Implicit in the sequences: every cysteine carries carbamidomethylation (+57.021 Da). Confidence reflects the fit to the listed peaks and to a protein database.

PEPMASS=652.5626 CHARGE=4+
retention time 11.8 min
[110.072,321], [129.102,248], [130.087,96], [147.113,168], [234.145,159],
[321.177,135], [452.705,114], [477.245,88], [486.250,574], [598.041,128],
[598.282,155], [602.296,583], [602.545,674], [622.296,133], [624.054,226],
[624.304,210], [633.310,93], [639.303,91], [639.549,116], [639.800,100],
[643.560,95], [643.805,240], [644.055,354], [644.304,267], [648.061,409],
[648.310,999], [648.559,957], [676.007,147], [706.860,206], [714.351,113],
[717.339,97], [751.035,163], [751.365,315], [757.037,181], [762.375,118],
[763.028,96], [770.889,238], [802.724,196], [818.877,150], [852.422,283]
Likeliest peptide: NSHQN[Deamidated]KGHYQNVVEVREEHSSK 35%; N[Deamidated]SHQNKGHYQNVVEVREEHSSK 30%; NSHQ[Deamidated]NKGHYQNVVEVREEHSSK 30%
Same sequence; the site is what is uncertain.
Measured neutral mass: 2606.221 Da
Peak identities for the first candidate: 110.072 -> Imm-H; 129.102 -> y_1-18; 130.087 -> y_1-17; 147.113 -> y_1; 234.145 -> y_2; 321.177 -> y_3; 452.705 -> b_8^2; 477.245 -> y_8-18^2; 486.250 -> y_8^2; 602.296 -> y_20^4; 602.545 -> y_20^4 isotope; 624.054 -> y_21^4; 624.304 -> y_21^4 isotope; 633.310 -> y_16^3; 648.061 -> precursor-18^4; 648.310 -> precursor-17^4; 648.559 -> precursor-17^4 isotope; 676.007 -> y_17^3; 706.860 -> y_12^2; 714.351 -> y_18^3; 717.339 -> b_18^3; 757.037 -> y_19^3; 762.375 -> y_13-17^2; 763.028 -> b_19^3; 770.889 -> y_13^2; 802.724 -> y_20^3; 818.877 -> b_14^2; 852.422 -> y_14^2

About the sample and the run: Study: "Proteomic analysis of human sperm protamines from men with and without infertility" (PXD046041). Origin (species): Homo sapiens. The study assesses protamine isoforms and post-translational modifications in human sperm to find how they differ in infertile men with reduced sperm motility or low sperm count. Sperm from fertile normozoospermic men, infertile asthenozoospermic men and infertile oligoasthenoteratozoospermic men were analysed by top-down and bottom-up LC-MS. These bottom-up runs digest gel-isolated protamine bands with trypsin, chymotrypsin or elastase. Enzymatic digestion was performed using trypsin. The data come from Orbitrap Fusion Lumos.